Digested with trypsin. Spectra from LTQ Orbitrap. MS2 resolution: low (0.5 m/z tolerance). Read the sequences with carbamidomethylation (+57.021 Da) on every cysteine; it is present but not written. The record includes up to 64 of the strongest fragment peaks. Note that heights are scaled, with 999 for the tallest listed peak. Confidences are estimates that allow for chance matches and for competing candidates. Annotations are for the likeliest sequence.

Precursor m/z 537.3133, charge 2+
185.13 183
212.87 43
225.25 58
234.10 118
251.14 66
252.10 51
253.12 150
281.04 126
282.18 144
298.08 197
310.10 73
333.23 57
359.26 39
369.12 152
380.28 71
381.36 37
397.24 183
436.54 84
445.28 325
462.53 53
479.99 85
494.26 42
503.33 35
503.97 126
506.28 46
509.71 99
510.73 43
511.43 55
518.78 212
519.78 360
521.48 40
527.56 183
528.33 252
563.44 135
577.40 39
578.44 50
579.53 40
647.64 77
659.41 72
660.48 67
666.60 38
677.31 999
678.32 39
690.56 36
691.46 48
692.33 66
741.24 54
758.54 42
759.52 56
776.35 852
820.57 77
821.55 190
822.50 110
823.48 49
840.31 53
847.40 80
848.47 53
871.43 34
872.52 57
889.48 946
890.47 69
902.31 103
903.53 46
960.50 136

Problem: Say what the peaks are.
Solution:
- 234.10: y2
- 333.23: y3
- 563.44: y5
- 282.18: y5 2+
- 677.31: y6
- 776.35: y7
- 889.48: y8
- 445.28: y8 2+
- 960.50: y9
- 185.13: b2
- 298.08: b3
- 397.24: b4
- 511.43: b5
- 871.43: y8-H2O
- 872.52: y8-NH3
- 494.26: b5-NH3
- 528.33: parent-H2O 2+
- 678.32: y6 iso1
- 890.47: y8 iso1

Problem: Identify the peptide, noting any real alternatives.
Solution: LALVNTEVSK, probability 0.99

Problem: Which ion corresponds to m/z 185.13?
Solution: m/z 185.13 is labelled b2, which refers to the first 2 residues (LA), charge 1+.

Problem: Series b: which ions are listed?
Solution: b2, b3, b4 and b5.